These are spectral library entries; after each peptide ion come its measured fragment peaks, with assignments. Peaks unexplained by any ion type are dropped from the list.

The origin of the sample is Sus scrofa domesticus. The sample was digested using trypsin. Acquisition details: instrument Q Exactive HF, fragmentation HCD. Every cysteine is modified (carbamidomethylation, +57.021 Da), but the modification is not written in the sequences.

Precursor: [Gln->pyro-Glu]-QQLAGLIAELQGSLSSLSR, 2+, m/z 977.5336
- 481.24/1.00 b5
- 1247.65/0.48 y12
- 594.32/0.48 b6
- 424.22/0.41 b4
- 806.44/0.33 y8
- 353.18/0.32 b3
- 1047.58/0.27 y10
- 934.49/0.22 y9
- 1360.73/0.22 y13
- 1176.62/0.22 y11
- 549.30/0.17 y5
- 707.41/0.16 b7
- 240.10/0.12 b2
- 462.26/0.12 y4
- 262.15/0.11 y2
- 175.12/0.09 y1
- 749.41/0.08 y7
- 453.24/0.07 a5
- 201.12/0.07 internal-SL
- 325.19/0.06 a3
- 464.21/0.06 b5-NH3
Confidence: high

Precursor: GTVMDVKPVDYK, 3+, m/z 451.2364
- 129.10/1.00 y1-H2O
- 621.33/0.55 y5
- 310.18/0.40 y2
- 136.08/0.31 Y immonium
- 147.11/0.27 y1
- 131.08/0.23 a2
- 346.14/0.17 internal-VMD
- 312.15/0.16 internal-PVD
- 159.08/0.16 b2
- 416.23/0.13 y7-NH3++
- 240.13/0.13 b3-H2O
- 141.07/0.12 b2-H2O
- 963.51/0.12 y8
- 130.09/0.12 y1-NH3
- 482.26/0.12 y8++
- 425.20/0.10 y3
- 749.42/0.08 y6
Confidence: high

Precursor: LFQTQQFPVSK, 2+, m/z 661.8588
- 120.08/1.00 F immonium
- 430.27/0.70 y4
- 233.16/0.64 a2
- 261.16/0.61 b2
- 934.50/0.39 y8
- 129.10/0.39 y1-H2O
- 101.07/0.36 Q immonium
- 147.11/0.34 y1
- 234.14/0.33 y2
- 505.24/0.26 internal-FQTQ
- 577.33/0.23 y5
- 130.09/0.17 y1-NH3
Confidence: high

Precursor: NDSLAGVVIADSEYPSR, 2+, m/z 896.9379
- 1136.55/1.00 y10
- 1037.49/0.80 y9
- 1292.64/0.73 y12
- 924.40/0.66 y8
- 299.10/0.60 b3-H2O
- 738.34/0.60 y6
- 522.27/0.43 y4
- 317.11/0.42 b3
- 1038.51/0.41 b11-NH3
- 230.08/0.41 b2
- 1363.68/0.37 y13
- 242.15/0.33 internal-LAG
- 136.08/0.31 Y immonium
Confidence: high

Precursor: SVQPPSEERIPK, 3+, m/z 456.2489
- 159.11/1.00 a2
- 955.52/0.51 y8
- 478.26/0.37 y8++
- 526.79/0.36 y9++
- 129.10/0.34 y1-H2O
- 858.46/0.25 y7
- 101.07/0.20 Q immonium
- 582.31/0.17 y10-NH3++
- 244.17/0.15 y2
- 187.11/0.15 b2
- 102.05/0.14 E immonium
- 147.11/0.12 y1
- 642.40/0.12 y5
Confidence: high